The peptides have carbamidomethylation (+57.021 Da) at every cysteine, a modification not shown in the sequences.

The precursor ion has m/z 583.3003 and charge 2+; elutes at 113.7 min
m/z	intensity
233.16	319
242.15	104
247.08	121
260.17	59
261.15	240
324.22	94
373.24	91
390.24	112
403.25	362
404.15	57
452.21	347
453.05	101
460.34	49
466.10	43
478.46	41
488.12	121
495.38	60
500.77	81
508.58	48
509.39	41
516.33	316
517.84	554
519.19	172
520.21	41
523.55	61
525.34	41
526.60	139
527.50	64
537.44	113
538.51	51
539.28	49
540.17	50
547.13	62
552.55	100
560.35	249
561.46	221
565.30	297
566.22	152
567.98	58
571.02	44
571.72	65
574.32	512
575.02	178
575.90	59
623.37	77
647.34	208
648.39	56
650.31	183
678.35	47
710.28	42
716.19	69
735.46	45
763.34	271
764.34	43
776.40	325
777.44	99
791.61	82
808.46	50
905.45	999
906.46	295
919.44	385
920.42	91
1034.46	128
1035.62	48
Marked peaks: 247.08 = y2 +DL; 403.25 = y3 +R; 516.33 = y4 +I; 647.34 = y5 +M; 324.22 = y5 2+; 776.40 = y6 +E; 905.45 = y7 +E; 261.15 = b2 +FI; 390.24 = b3 +E; 519.19 = b4 +E; 650.31 = b5 +M; 763.34 = b6 +I; 919.44 = b7 +R; 1034.46 = b8 +D; 517.84 = b8 2+; 500.77 = y8-H2O 2+; 233.16 = a2; 735.46 = a6; 574.32 = precursor-H2O 2+; 404.15 = y3 iso1; 520.21 = b4 iso1; 648.39 = y5 iso1; 764.34 = b6 iso1; 777.44 = y6 iso1; 906.46 = y7 iso1; 920.42 = b7 iso1; 1035.62 = b8 iso1
Top hit: FIEEMIRDL 0.99
Modified residues: none
Monoisotopic mass: 1164.5849 Da
Share of listed intensity explained: 64%
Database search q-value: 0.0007
From protein: UDP-glucose 4-epimerase (GALE, Q14376)
Location: 163-171
Species: Homo sapiens
Measured neutral mass: 1164.586 Da
Residues the ladder does not order: F1-I2

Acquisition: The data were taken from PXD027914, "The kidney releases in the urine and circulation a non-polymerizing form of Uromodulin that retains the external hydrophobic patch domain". Sample source (organism): Homo sapiens. Recorded for this sample: method: Orbitrap Fusion Lumos, chymotrypsin digest, CID. The proteins were cleaved with chymotrypsin. Fragmentation by CID. MS2 resolution: low (0.5 m/z tolerance).